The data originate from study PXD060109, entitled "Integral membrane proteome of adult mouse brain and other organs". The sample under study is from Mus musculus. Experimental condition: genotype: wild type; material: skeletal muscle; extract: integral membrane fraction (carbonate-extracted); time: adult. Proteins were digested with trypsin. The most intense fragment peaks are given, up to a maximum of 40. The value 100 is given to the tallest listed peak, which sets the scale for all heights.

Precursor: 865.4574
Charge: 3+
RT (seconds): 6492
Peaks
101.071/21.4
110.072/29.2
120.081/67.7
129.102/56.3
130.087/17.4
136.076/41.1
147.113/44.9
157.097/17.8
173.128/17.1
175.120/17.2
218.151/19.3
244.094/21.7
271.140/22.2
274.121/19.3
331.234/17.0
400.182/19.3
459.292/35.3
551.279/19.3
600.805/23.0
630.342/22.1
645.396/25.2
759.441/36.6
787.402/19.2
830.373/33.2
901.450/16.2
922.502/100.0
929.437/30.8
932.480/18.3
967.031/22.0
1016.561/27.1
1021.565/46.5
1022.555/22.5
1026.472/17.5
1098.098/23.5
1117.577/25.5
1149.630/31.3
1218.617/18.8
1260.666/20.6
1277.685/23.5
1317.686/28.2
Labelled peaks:
101.071  imm. Q
129.102  a2
130.087  y1-NH3
136.076  imm. Y
147.113  y1
157.097  b2
218.151  y2
271.140  b3
331.234  y3
400.182  b4
459.292  y5
967.031  y18^2+
1016.561  y19^2+
1098.098  y20^2+
Putative peptide: VGNEYVTK(cam)GQNVQQVSYAIGALAK
Probability: 30%